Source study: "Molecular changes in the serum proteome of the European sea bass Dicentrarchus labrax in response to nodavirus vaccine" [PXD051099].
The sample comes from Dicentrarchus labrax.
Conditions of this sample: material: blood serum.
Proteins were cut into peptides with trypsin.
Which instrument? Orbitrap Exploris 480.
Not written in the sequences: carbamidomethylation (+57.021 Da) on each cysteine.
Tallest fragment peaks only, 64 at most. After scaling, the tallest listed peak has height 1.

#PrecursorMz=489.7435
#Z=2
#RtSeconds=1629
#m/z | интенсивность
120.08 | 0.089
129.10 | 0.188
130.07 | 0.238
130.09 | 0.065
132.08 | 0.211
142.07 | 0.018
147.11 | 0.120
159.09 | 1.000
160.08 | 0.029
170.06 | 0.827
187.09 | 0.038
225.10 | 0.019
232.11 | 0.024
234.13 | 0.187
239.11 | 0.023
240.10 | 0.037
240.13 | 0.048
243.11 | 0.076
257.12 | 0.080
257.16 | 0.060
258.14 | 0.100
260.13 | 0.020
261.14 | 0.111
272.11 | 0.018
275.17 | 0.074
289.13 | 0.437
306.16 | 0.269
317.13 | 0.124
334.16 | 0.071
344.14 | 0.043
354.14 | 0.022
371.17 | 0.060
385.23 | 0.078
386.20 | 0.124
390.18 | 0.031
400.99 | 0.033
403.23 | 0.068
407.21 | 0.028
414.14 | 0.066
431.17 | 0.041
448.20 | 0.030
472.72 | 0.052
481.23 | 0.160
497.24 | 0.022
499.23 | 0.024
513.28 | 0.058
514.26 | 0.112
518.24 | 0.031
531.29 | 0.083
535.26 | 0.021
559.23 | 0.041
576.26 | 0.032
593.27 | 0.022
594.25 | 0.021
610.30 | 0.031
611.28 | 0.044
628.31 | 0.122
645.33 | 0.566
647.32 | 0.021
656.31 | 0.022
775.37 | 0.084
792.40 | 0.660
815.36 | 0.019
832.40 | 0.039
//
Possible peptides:
1. WFNQQQK 99%
Cleavages seen: 6 of 6 | Protein's organism: Dicentrarchus labrax | Observed mass: 977.472 Da
Annotation: immonium F = 120.08, y1-H2O = 129.10, y1-NH3 = 130.09, y1 = 147.11, immonium W = 159.09, int NQ = 243.11, int QQ = 257.12, y2-H2O = 257.16, y2-NH3 = 258.14, y2 = 275.17, a2 = 306.16, b2 = 334.16, int NQQ = 371.17, y3-NH3 = 386.20, int FNQ = 390.18, y3 = 403.23, b3-NH3 = 431.17, b3 = 448.20, prec-NH3++ = 481.23, int NQQQ = 499.23, y4-H2O = 513.28, y4-NH3 = 514.26, int FNQQ = 518.24, y4 = 531.29, b4-NH3 = 559.23, b4 = 576.26, y5-NH3 = 628.31, y5 = 645.33, y6-NH3 = 775.37, y6 = 792.40, b6-NH3 = 815.36